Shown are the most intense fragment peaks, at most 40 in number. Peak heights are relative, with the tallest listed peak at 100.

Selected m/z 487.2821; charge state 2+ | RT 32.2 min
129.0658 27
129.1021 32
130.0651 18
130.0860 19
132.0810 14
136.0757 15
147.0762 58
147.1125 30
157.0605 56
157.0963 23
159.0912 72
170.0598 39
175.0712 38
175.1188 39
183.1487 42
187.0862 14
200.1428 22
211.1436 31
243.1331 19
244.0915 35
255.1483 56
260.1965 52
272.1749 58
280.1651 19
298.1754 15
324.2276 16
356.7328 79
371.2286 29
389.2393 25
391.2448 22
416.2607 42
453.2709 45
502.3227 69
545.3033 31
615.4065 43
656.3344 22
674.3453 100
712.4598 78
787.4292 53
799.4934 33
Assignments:
mz,ion
129.1021,y1-H2O
130.0860,y1-NH3
147.0762,a2
147.1125,y1
157.0605,b2-H2O
175.0712,b2
183.1487,internal PI-CO
211.1436,internal PI
243.1331,internal IE
244.0915,b3-H2O
260.1965,y2
280.1651,internal SPI-H2O
298.1754,internal SPI
324.2276,internal PII
356.7328,y6 2+
371.2286,y3-H2O
389.2393,y3
391.2448,y7-H2O 2+
453.2709,internal PIIE
502.3227,y4
615.4065,y5
712.4598,y6
799.4934,y7
Possible identities:
1) SSSPIIELK - 99%
Modifications: none | Elemental formula: C43H76N10O15 | Precursor error: +0.5 ppm | Intensity explained: 58% | Bonds covered: 7 of 8 | Observed mass: 972.550 Da | Order not shown by the fragments: none

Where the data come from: Digestion of the proteins employed trypsin. Measured on Q Exactive (HCD).